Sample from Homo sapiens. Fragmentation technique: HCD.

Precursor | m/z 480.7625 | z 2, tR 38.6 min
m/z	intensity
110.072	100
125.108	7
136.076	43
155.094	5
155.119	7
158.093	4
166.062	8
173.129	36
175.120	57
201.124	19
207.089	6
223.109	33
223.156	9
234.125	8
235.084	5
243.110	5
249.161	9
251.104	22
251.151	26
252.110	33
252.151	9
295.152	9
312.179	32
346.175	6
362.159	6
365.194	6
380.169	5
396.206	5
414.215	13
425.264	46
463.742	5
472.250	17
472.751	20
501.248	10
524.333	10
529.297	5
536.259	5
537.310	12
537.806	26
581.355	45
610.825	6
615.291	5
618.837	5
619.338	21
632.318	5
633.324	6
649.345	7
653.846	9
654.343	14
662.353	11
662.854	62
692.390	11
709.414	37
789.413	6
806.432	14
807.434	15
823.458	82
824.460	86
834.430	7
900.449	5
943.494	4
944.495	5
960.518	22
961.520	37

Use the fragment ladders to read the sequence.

Precursor (2+) at m/z 480.7625: neutral mass 959.510 Da.

Here is the y series, read from the C-terminus and starting from water plus a proton (19.018):
y1 175.120: +156.102 = R
y2 312.179: +137.059 = H
y3 425.264: +113.085 = L/I
y4 524.333: +99.069 = V
y5 581.355: +57.022 = G
y6 709.414: +128.059 = Q
y7 823.458: +114.044 = N
Whole peptide (MH+) minus the last y ion: 137.06 = H

The b ions, taken from the N-terminus, build up from a proton (1.007):
b2 252.110: +251.103 = possibly H + N
b3 380.169: +128.059 = Q
b? 536.259: +156.090 = possibly R, or G + V
b? 649.345: +113.086 = L/I
From the final b ion to the full peptide (MH+, water subtracted): 293.16 = possibly H + R

Assigned peptide HNQGVIHR, theoretical mass 959.505 Da. Caveat: nothing in these steps tells L from I.

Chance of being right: 0.99
Ion assignments: 175.120 is y1 | 312.179 is y2 | 425.264 is y3 | 524.333 is y4 | 581.355 is y5 | 709.414 is y6 | 823.458 is y7 | 252.110 is b2 | 380.169 is b3 | 536.259 is b5 | 649.345 is b6 | 158.093 is y1-NH3 | 295.152 is y2-NH3 | 692.390 is y6-NH3 | 806.432 is y7-NH3 | 235.084 is b2-NH3 | 362.159 is b3-H2O | 632.318 is b6-NH3 | 472.250 is prec-NH3++ | 960.518 is prec | 223.156 is int. IH-CO | 243.110 is int. NQ | 251.151 is int. IH | 110.072 is immonium H | 472.751 is prec-NH3++ isotope | 824.460 is y7 isotope